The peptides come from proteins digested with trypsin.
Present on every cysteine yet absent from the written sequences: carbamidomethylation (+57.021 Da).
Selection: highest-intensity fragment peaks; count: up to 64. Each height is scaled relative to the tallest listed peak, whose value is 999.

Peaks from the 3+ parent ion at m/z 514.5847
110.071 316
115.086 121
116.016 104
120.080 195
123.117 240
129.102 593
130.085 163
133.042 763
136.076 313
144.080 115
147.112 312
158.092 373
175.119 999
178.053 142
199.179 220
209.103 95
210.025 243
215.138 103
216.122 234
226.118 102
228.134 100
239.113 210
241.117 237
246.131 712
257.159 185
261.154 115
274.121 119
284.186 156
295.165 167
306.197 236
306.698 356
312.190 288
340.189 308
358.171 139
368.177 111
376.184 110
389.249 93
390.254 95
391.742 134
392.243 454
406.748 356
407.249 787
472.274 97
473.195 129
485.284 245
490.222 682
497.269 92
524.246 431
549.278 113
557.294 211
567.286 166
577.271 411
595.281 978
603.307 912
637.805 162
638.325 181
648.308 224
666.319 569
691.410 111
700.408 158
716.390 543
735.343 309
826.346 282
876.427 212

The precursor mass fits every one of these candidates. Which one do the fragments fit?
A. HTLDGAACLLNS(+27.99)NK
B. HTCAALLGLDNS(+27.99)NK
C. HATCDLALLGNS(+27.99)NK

Option A: HTLDGAACLLNS(+27.99)NK. b and y ions matched to peaks: 12 for A, 5 for B and 6 for C.

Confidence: strong, 90%
Ions assigned: 147.112 [y1] | 261.154 [y2] | 376.184 [y3] | 490.222 [y4] | 603.307 [y5] | 716.390 [y6] | 876.427 [y7] | 239.113 [b2] | 524.246 [b5] | 595.281 [b6] | 666.319 [b7] | 826.346 [b8] | 129.102 [y1-H2O] | 130.085 [y1-NH3] | 358.171 [y3-H2O] | 473.195 [y4-NH3] | 577.271 [b6-H2O] | 648.308 [b7-H2O] | 567.286 [a6] | 638.325 [a7] | 110.071 [immonium H] | 133.042 [immonium C(cam)]